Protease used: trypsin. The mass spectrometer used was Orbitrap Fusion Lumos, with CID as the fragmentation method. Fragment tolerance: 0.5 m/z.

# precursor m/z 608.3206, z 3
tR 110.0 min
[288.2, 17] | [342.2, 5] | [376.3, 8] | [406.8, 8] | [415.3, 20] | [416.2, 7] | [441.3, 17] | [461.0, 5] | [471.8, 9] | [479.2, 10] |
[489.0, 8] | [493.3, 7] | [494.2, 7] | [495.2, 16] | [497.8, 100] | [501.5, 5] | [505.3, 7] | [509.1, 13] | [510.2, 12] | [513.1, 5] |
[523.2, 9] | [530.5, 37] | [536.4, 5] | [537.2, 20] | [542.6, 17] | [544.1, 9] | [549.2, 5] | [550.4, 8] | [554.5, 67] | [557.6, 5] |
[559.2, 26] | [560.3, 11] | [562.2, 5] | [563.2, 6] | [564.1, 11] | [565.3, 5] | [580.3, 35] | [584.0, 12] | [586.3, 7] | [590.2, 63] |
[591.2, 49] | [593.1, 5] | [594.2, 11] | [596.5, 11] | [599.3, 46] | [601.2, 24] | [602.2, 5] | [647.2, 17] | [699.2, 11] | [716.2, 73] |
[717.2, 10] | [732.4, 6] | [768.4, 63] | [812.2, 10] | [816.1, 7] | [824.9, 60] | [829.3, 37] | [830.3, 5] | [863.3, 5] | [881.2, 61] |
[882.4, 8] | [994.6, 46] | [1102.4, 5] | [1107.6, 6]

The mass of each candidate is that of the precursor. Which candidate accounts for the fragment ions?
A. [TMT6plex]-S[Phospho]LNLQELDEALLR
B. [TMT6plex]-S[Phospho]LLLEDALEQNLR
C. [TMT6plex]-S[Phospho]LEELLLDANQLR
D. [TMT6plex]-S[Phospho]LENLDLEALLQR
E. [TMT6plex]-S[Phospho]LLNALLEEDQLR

The answer is C. Matched b and y ions: 9 for A, 5 for B, 14 for C, 4 for D and 5 for E.

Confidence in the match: secure, 99%
Ion assignments:
y2 288.2
y7++ 415.3
y8++ 471.8
b6-H2O++ 489.0
b6++ 497.8
b7-H3PO4++ 505.3
y4 530.5
b7++ 554.5
b8-H3PO4++ 563.2
y10++ 593.1
y5 601.2
y5 isotope 602.2
b9++ 647.2
y6 716.2
y6 isotope 717.2
b4 or b11++ 768.4
b12-H2O++ 816.1
b12++ 824.9
y7 829.3
y7 isotope 830.3
b5 881.2
b5 isotope 882.4
b6 994.6
b7 1107.6